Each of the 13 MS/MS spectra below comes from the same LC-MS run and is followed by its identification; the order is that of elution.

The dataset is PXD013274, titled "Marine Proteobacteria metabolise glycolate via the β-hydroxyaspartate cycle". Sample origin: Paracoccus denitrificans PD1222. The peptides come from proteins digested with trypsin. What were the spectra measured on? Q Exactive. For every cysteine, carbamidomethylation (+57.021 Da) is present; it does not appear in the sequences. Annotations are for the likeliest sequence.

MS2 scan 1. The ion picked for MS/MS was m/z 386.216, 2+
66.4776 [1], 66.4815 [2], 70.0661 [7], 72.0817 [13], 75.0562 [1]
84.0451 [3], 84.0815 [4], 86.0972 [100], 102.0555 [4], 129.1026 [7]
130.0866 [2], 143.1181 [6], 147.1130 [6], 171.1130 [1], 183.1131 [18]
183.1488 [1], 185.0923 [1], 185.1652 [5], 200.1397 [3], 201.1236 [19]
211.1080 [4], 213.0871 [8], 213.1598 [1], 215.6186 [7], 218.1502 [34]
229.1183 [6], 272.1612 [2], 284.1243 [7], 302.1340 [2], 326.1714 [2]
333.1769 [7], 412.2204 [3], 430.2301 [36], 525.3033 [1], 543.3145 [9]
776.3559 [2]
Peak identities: 147.1130: y1+; 218.1502: y2+; 333.1769: y3+; 430.2301: y4+; 215.6186: y4++; 543.3145: y5+; 272.1612: y5++; 229.1183: b2+; 129.1026: y1-H2O+; 130.0866: y1-NH3+; 200.1397: y2-H2O+; 412.2204: y4-H2O+; 525.3033: y5-H2O+; 211.1080: b2-H2O+; 102.0555: a1+; 201.1236: a2+; 185.0923: internal-PD-CO; 185.1652: internal-VL-CO; 213.0871: internal-PD; 213.1598: internal-VL; 284.1243: internal-PDA; 326.1714: internal-LPD; 70.0661: imm P; 72.0817: imm V; 84.0451: imm E-H2O; 84.0815: imm K-NH3; 86.0972: imm L/I
Suggested sequence: EVLPDAK
Assignment confidence: confident
Next best: none in contention
Protein's organism: Paracoccus denitrificans

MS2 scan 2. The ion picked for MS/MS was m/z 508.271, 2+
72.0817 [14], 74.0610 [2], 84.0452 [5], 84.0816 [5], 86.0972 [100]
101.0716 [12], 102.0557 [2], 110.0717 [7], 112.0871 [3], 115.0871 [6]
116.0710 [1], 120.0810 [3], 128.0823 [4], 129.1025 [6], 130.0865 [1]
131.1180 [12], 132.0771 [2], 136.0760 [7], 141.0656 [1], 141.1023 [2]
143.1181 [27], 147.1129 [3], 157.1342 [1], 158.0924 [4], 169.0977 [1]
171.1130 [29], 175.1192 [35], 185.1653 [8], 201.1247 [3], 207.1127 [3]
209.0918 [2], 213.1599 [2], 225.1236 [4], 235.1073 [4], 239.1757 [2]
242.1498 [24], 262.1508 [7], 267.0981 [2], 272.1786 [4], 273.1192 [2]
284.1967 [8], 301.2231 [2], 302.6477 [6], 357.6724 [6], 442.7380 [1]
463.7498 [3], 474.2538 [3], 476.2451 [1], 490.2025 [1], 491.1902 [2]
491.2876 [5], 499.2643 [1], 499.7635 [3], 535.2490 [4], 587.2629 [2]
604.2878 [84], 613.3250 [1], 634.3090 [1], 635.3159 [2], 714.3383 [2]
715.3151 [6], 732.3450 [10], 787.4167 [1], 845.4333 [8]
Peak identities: 175.1192: y1+; 604.2878: y6+; 302.6477: y6++; 732.3450: y7+; 845.4333: y8+; 171.1130: b2+; 284.1967: b3+; 158.0924: y1-NH3+; 587.2629: y6-NH3+; 714.3383: y7-H2O+; 715.3151: y7-NH3+; 357.6724: y7-H2O++; 463.7498: y9-H2O++; 143.1181: a2+; 499.2643: p-H2O++; 499.7635: p-NH3++; 185.1653: internal-VI-CO; 213.1599: internal-VI; 242.1498: internal-IQ; 72.0817: imm V; 84.0452: imm Q-NH3; 86.0972: imm L/I; 101.0716: imm Q; 112.0871: imm R-NH3
Suggested sequence: AVIQPGGSMR
Assignment confidence: probable
Next best: none in contention
Protein's organism: Paracoccus denitrificans

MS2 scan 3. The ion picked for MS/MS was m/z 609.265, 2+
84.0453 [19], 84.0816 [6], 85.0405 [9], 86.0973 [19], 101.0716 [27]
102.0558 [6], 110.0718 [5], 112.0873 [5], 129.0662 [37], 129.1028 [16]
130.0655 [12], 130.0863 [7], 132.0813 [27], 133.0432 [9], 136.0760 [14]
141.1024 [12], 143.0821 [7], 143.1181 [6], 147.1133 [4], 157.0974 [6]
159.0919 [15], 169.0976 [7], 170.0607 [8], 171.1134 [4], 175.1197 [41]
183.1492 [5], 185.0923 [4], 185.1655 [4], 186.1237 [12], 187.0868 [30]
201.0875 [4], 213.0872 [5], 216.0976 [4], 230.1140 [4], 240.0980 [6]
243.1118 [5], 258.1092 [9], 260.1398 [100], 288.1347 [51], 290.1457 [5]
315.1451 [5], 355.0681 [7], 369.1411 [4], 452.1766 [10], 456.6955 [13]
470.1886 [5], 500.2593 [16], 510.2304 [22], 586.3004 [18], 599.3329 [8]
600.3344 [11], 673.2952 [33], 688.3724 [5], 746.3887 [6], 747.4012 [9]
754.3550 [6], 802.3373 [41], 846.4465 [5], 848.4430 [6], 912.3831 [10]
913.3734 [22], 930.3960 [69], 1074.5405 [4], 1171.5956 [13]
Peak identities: 175.1197: y1+; 290.1457: y2+; 510.2304: y4+; 673.2952: y5+; 802.3373: y6+; 930.3960: y7+; 288.1347: b2+; 912.3831: y7-H2O+; 913.3734: y7-NH3+; 456.6955: y7-H2O++; 260.1398: a2+; 230.1140: internal-QE-CO; 240.0980: internal-QE-H2O; 258.1092: internal-QE; 315.1451: internal-WQ; 84.0453: imm E-H2O; 101.0716: imm Q; 102.0558: imm E; 112.0873: imm R-NH3; 136.0760: imm Y; 159.0919: imm W
Suggested sequence: TWQEYGYDR
Assignment confidence: confident
Next best: none in contention
Protein's organism: Paracoccus denitrificans
Probable second peptide in the scan: APSTLGKPPMSAAQVSQR, 3+, precursor 609.32. Ions: 169.0976: b2+; 688.3724: y6+; 846.4465: y8+; 1074.5405: y10+; 1171.5956: y11+

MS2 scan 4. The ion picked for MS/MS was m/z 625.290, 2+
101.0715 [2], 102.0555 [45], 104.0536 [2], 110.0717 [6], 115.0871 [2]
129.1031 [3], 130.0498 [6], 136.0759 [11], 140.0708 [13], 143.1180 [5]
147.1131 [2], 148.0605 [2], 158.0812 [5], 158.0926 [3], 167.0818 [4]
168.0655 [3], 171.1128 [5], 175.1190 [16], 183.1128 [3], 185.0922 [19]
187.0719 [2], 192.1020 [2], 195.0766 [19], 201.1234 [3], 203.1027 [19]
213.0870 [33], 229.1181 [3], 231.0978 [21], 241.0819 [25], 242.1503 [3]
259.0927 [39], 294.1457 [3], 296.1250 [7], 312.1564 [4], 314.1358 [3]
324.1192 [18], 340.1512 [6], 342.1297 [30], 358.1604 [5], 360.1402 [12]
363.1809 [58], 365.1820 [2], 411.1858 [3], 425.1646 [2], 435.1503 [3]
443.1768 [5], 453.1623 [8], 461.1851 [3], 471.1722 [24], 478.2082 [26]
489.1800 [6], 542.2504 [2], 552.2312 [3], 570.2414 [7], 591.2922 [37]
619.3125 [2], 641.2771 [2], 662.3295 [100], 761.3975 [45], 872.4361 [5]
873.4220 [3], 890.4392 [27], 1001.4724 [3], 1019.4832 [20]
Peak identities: 175.1190: y1+; 363.1809: y3+; 478.2082: y4+; 591.2922: y5+; 662.3295: y6+; 761.3975: y7+; 890.4392: y8+; 1019.4832: y9+; 231.0978: b2+; 360.1402: b3+; 489.1800: b4+; 158.0926: y1-NH3+; 461.1851: y4-NH3+; 872.4361: y8-H2O+; 873.4220: y8-NH3+; 1001.4724: y9-H2O+; 213.0870: b2-H2O+; 342.1297: b3-H2O+; 471.1722: b4-H2O+; 570.2414: b5-H2O+; 641.2771: b6-H2O+; 102.0555: a1+; 203.1027: a2+; 143.1180: internal-VA-CO; 171.1128: internal-VA; 201.1234: internal-EV-CO; 229.1181: internal-EV; 241.0819: internal-EE-H2O; 259.0927: internal-EE; 340.1512: internal-EEV-H2O; 358.1604: internal-EEV; 104.0536: imm M
Suggested sequence: ETEEVALDGMR
Assignment confidence: confident
Next best: none in contention
Protein's organism: Paracoccus denitrificans

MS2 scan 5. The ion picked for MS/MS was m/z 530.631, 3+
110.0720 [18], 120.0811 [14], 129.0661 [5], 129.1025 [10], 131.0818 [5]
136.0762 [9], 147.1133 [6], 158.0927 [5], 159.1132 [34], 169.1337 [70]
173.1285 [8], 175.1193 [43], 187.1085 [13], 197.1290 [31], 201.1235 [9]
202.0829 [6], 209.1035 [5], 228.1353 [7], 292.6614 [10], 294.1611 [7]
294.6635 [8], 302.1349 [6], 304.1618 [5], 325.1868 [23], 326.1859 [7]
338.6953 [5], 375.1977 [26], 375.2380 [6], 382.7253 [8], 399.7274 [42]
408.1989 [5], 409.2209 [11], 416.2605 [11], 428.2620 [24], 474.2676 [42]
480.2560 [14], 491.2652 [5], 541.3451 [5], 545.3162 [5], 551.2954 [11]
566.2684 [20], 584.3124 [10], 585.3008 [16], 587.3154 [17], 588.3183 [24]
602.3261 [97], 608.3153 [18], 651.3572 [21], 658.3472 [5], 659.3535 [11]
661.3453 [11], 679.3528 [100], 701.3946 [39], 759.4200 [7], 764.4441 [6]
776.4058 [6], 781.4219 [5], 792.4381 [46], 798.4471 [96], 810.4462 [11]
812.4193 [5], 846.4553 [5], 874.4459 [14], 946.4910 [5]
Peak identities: 175.1193: y1+; 304.1618: y2+; 375.1977: y3+; 474.2676: y4+; 602.3261: y5+; 701.3946: y6+; 798.4471: y7+; 399.7274: y7++; 201.1235: b2+; 409.2209: b4+; 480.2560: b5+; 551.2954: b6+; 608.3153: b7+; 679.3528: b8+; 792.4381: b9+; 158.0927: y1-NH3+; 584.3124: y5-H2O+; 585.3008: y5-NH3+; 292.6614: y5-H2O++; 781.4219: y7-NH3+; 651.3572: y13-NH3++; 661.3453: b8-H2O+; 173.1285: a2+; 764.4441: a9+; 129.0661: internal-AG; 169.1337: internal-PV-CO; 197.1290: internal-PV; 209.1035: internal-AH; 228.1353: internal-VQ; 325.1868: internal-PVQ; 110.0720: imm H
Suggested sequence: ISAHAAGAIPVQVAER
Assignment confidence: confident
Next best: none in contention
Protein's organism: Paracoccus denitrificans

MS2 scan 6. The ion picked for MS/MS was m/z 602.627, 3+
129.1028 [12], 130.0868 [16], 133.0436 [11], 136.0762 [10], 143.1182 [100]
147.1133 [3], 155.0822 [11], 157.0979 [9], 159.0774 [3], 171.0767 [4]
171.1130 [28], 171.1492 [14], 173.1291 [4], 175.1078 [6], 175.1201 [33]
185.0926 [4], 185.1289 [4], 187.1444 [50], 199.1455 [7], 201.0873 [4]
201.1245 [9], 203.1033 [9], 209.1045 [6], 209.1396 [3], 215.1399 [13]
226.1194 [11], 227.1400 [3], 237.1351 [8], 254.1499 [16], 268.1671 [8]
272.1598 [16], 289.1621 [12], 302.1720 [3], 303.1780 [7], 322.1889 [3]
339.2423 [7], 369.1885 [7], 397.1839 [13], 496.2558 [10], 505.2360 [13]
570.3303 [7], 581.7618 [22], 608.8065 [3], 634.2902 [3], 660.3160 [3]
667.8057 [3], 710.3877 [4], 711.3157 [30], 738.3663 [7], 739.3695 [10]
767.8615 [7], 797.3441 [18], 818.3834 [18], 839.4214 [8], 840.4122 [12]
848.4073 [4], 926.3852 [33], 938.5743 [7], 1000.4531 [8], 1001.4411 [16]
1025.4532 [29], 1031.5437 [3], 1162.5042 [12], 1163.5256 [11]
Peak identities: 175.1201: y1+; 289.1621: y2+; 505.2360: y4+; 797.3441: y6+; 926.3852: y7+; 1025.4532: y8+; 1162.5042: y9+; 581.7618: y9++; 667.8057: y11++; 711.3157: y12++; 767.8615: y13++; 818.3834: y14++; 171.1130: b2+; 272.1598: b3+; 254.1499: b3-H2O+; 143.1182: a2+; 173.1291: internal-IS-CO; 187.1444: internal-IT-CO; 201.1245: internal-IS; 209.1045: internal-AH; 209.1396: internal-HV-CO; 215.1399: internal-IT; 237.1351: internal-HV; 302.1720: internal-TIS; 397.1839: internal-STAH; 136.0762: imm Y
Suggested sequence: GITISTAHVEYESENR
Assignment confidence: confident
Next best: none in contention
Protein's organism: Paracoccus denitrificans

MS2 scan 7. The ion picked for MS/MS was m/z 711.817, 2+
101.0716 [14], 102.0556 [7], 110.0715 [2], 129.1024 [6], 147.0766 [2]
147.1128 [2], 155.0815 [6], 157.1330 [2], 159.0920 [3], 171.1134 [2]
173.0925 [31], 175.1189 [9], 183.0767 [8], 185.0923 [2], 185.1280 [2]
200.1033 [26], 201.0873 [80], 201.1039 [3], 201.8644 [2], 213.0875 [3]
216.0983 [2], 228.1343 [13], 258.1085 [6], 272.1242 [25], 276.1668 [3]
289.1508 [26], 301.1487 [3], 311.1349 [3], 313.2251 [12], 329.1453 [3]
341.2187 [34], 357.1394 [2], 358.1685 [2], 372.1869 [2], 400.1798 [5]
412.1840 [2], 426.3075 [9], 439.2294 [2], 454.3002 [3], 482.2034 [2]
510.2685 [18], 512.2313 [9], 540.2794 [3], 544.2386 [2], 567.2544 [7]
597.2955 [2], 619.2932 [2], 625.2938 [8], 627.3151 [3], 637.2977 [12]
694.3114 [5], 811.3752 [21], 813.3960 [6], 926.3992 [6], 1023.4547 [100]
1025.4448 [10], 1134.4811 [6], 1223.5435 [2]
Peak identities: 175.1189: y1+; 276.1668: y2+; 439.2294: y3+; 510.2685: y4+; 625.2938: y5+; 811.3752: y6+; 926.3992: y7+; 1023.4547: y8+; 512.2313: y8++; 201.0873: b2+; 272.1242: b3+; 400.1798: b4+; 1134.4811: y9-NH3+; 567.2544: y9-H2O++; 183.0767: b2-H2O+; 173.0925: a2+; 372.1869: a4+; 185.0923: internal-PD-CO; 200.1033: internal-AQ; 213.0875: internal-PD; 311.1349: internal-EAQ-H2O; 329.1453: internal-EAQ; 412.1840: internal-AQPD; 101.0716: imm Q; 102.0556: imm E; 159.0920: imm W
Suggested sequence: AEAQPDWDAYTR
Assignment confidence: confident
Next best: none in contention
Protein's organism: Paracoccus denitrificans

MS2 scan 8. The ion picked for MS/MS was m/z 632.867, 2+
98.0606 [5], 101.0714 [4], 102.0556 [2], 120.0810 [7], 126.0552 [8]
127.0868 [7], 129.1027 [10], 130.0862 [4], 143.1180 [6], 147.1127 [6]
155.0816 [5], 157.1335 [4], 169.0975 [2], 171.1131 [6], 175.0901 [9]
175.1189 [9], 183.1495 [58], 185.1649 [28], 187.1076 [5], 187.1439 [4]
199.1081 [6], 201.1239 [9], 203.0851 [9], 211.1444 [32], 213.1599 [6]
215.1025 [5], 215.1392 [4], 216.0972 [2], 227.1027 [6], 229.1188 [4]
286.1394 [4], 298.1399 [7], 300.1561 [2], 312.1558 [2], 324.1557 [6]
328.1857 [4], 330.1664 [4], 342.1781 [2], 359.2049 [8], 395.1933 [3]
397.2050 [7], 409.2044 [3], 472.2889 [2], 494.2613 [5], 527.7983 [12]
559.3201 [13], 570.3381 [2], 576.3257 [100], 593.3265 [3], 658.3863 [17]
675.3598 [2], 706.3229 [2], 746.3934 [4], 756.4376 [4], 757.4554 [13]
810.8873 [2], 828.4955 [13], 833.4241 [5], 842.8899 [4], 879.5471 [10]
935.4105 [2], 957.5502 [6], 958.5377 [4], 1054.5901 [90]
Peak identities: 175.1189: y1+; 359.2049: y3+; 472.2889: y4+; 559.3201: y5+; 658.3863: y6+; 757.4554: y7+; 828.4955: y8+; 1054.5901: y10+; 527.7983: y10++; 576.3257: y11++; 211.1444: b2+; 342.1781: y3-NH3+; 183.1495: a2+; 143.1180: internal-AV-CO; 169.0975: internal-VS-H2O; 171.1131: internal-AV; 187.1076: internal-VS; 199.1081: internal-PE-CO; 201.1239: internal-SL; 227.1027: internal-PE; 298.1399: internal-PEA; 300.1561: internal-EAV; 324.1557: internal-PPE; 395.1933: internal-PPEA; 494.2613: internal-PPEAV; 593.3265: internal-PPEAVV; 102.0556: imm E
Suggested sequence: LPPEAVVSLPSR
Assignment confidence: confident
Next best: none in contention
Protein's organism: Paracoccus denitrificans

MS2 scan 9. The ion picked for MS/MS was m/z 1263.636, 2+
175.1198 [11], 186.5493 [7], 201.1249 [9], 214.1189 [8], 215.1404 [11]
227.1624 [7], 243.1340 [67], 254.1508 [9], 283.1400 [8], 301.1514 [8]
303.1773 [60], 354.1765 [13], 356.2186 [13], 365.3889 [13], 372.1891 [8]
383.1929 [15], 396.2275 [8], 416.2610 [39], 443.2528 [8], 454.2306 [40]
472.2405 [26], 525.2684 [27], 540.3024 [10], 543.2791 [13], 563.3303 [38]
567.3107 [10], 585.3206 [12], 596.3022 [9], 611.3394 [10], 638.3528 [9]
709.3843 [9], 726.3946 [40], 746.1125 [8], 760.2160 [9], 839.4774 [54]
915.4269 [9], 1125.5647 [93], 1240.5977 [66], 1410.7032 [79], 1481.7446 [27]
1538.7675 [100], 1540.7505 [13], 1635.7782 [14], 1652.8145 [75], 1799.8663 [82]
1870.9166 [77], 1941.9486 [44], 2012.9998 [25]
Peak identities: 175.1198: y1+; 303.1773: y3+; 416.2610: y4+; 563.3303: y5+; 726.3946: y6+; 839.4774: y7+; 1125.5647: y10+; 1240.5977: y11+; 1410.7032: y13+; 1481.7446: y14+; 1538.7675: y15+; 1652.8145: y16+; 1799.8663: y17+; 1870.9166: y18+; 1941.9486: y19+; 2012.9998: y20+; 243.1340: b2+; 356.2186: b3+; 443.2528: b4+; 585.3206: b6+; 1635.7782: y16-NH3+; 567.3107: b6-H2O+; 638.3528: b7-H2O+; 709.3843: b8-H2O+; 215.1404: a2+; 201.1249: internal-LS; 214.1189: internal-AAA; 301.1514: internal-SAAA
Suggested sequence: LELSAAAAFNGAGIDGNDIYFLGAR
Assignment confidence: confident
Next best: none in contention
Protein's organism: Paracoccus denitrificans

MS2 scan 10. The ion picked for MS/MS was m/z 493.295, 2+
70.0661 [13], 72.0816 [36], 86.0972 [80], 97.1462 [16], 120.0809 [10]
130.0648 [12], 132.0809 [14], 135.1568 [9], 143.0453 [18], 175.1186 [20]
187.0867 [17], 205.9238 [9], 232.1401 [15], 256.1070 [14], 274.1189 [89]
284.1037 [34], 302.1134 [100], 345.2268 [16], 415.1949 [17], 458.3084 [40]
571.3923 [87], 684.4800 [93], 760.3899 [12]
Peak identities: 175.1186: y1+; 232.1401: y2+; 345.2268: y3+; 458.3084: y4+; 571.3923: y5+; 684.4800: y6+; 302.1134: b2+; 415.1949: b3+; 284.1037: b2-H2O+; 274.1189: a2+; 86.0972: imm L/I
Suggested sequence: DWLLLLGR
Assignment confidence: confident
Next best: none in contention
Protein's organism: Paracoccus denitrificans

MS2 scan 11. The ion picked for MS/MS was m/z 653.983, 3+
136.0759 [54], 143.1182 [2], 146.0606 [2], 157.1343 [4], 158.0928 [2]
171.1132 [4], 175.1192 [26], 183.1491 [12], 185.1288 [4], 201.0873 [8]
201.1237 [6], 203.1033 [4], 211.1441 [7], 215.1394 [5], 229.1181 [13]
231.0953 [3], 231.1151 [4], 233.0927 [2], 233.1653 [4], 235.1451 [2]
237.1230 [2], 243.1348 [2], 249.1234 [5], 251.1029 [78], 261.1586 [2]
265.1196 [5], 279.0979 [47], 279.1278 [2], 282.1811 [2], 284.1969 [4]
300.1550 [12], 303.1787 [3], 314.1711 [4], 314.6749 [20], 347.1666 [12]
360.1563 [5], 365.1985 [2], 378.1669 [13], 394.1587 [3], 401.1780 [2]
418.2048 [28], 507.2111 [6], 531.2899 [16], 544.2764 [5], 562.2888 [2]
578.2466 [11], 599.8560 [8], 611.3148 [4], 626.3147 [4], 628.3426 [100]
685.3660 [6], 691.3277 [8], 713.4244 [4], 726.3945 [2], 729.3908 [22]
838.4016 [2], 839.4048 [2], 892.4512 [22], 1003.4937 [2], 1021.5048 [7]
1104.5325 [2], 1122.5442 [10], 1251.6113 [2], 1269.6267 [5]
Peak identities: 175.1192: y1+; 347.1666: y3+; 418.2048: y4+; 531.2899: y5+; 628.3426: y6+; 314.6749: y6++; 729.3908: y7+; 365.1985: y7++; 892.4512: y8+; 1021.5048: y9+; 1122.5442: y10+; 279.0979: b2+; 378.1669: b3+; 507.2111: b4+; 578.2466: b5+; 691.3277: b6+; 838.4016: b7+; 158.0928: y1-NH3+; 401.1780: y4-NH3+; 611.3148: y6-NH3+; 1003.4937: y9-H2O+; 1104.5325: y10-H2O+; 1251.6113: y11-H2O+; 360.1563: b3-H2O+; 251.1029: a2+; 157.1343: internal-AL-CO; 183.1491: internal-PL-CO; 185.1288: internal-AL; 201.0873: internal-EA; 201.1237: internal-VE-CO; 211.1441: internal-PL; 229.1181: internal-VE; 231.1151: internal-FT-H2O; 233.1653: internal-LF-CO; 237.1230: internal-YT-CO; 249.1234: internal-FT; 261.1586: internal-LF; 265.1196: internal-YT; 282.1811: internal-PLA; 300.1550: internal-VEA; 314.1711: internal-EAL; 394.1587: internal-TEY; 136.0759: imm Y; 839.4048: b7+ isotope
Suggested sequence: DYVEALFTEYTPLAGDR
Assignment confidence: confident
Next best: none in contention
Protein's organism: Paracoccus denitrificans

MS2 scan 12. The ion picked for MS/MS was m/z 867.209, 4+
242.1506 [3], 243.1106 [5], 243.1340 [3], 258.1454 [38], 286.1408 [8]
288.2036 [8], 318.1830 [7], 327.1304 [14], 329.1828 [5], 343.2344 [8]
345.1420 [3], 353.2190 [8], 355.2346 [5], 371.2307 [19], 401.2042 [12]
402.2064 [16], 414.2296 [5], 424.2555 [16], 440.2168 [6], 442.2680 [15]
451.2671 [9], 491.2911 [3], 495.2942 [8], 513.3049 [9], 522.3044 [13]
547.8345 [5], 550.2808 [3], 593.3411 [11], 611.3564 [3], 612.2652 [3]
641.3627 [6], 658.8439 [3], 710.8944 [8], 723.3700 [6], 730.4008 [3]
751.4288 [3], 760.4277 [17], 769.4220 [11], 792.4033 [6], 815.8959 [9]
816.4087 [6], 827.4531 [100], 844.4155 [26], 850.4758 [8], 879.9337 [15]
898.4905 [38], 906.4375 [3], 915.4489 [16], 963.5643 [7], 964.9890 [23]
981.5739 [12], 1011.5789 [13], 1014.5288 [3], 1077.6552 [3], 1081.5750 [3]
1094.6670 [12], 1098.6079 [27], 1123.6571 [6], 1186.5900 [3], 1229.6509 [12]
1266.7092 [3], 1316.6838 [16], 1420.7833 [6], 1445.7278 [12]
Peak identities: 288.2036: y2+; 451.2671: y3+; 522.3044: y4+; 593.3411: y5+; 730.4008: y6+; 827.4531: y7+; 414.2296: y7++; 898.4905: y8+; 1011.5789: y9+; 1098.6079: y10+; 1229.6509: y11+; 1316.6838: y12+; 658.8439: y12++; 1445.7278: y13+; 723.3700: y13++; 844.4155: y16++; 879.9337: y17++; 915.4489: y18++; 964.9890: y19++; 1014.5288: y20++; 1186.5900: y24++; 258.1454: b3+; 371.2307: b4+; 442.2680: b5+; 513.3049: b6+; 641.3627: b7+; 769.4220: b8+; 981.5739: b10+; 1094.6670: b11+; 1266.7092: b13+; 1081.5750: y10-NH3+; 353.2190: b4-H2O+; 424.2555: b5-H2O+; 495.2942: b6-H2O+; 850.4758: b9-H2O+; 963.5643: b10-H2O+; 1420.7833: b15-H2O+; 343.2344: a4+; 242.1506: internal-VAA; 243.1106: internal-GGQ; 286.1408: internal-LGD; 327.1304: internal-QES-H2O; 345.1420: internal-QES; 355.2346: internal-VALA
Suggested sequence: SVALAAQQVLLGDATVVAAGGQESMSLAPHAAYIR
Assignment confidence: confident
Next best: none in contention
Protein's organism: Paracoccus denitrificans

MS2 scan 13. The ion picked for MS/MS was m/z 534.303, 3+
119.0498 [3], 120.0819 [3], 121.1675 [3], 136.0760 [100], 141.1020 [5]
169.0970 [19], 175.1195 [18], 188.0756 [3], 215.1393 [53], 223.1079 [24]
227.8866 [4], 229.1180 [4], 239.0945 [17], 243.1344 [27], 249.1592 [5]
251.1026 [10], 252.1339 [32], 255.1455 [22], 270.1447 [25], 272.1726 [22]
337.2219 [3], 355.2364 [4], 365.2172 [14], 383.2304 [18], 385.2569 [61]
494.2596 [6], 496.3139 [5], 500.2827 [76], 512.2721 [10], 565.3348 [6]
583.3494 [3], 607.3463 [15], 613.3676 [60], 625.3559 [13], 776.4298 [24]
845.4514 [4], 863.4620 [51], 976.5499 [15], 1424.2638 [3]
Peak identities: 175.1195: y1+; 272.1726: y2+; 385.2569: y3+; 500.2827: y4+; 613.3676: y5+; 776.4298: y6+; 863.4620: y7+; 976.5499: y8+; 243.1344: b2+; 512.2721: b5+; 625.3559: b6+; 255.1455: y2-NH3+; 845.4514: y7-H2O+; 494.2596: b5-H2O+; 607.3463: b6-H2O+; 215.1393: a2+; 141.1020: internal-PA-CO; 169.0970: internal-PA; 223.1079: internal-SY-CO; 229.1180: internal-LD; 251.1026: internal-SY; 252.1339: internal-PAT-H2O; 270.1447: internal-PAT; 383.2304: internal-PATI; 496.3139: internal-PATIL; 583.3494: internal-PATILS; 136.0760: imm Y
Suggested sequence: IEPATILSYLDLPR
Assignment confidence: confident
Next best: none in contention
Protein's organism: Paracoccus denitrificans